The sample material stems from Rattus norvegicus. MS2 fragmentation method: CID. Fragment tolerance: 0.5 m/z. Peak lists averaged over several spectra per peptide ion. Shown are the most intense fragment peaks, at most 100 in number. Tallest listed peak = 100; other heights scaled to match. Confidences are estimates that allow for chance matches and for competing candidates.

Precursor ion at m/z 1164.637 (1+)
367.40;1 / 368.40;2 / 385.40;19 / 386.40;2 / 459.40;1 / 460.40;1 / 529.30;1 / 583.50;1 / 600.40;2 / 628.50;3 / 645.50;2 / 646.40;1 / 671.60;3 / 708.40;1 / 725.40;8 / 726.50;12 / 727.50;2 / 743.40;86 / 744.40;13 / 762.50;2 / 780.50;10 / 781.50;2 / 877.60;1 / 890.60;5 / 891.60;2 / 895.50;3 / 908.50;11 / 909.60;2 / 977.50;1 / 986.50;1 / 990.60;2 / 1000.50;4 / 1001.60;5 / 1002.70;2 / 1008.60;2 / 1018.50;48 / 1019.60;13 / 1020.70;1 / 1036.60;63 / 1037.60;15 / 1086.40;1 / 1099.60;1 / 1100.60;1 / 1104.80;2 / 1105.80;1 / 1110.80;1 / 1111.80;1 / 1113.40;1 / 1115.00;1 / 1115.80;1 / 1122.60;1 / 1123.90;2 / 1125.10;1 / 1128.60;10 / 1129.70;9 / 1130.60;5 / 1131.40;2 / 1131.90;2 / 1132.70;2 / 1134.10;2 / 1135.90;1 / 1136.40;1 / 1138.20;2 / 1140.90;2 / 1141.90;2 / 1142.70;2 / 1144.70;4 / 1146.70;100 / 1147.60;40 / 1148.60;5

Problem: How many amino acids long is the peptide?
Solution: Residues: 10.

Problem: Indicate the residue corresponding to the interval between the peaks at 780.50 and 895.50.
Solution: A difference of 115.00 is observed; it matches aspartate (D), residue mass 115.03.

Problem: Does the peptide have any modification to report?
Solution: No modifications to list.

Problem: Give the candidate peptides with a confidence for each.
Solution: RLDGSVDFKK - firm

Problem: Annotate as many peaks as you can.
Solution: b3 385.40; b3 iso1 386.40; b7-H2O 725.40; b7 743.40; b7 iso1 744.40; y7 780.50; y7 iso1 781.50; y8 895.50; b9-H2O 1000.50; b9 1018.50; b9 iso1 1019.60; prec-H2O 1146.70

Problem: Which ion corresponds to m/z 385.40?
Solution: m/z 385.40 corresponds to b3, i.e. the first 3 residues (RLD), charge 1+.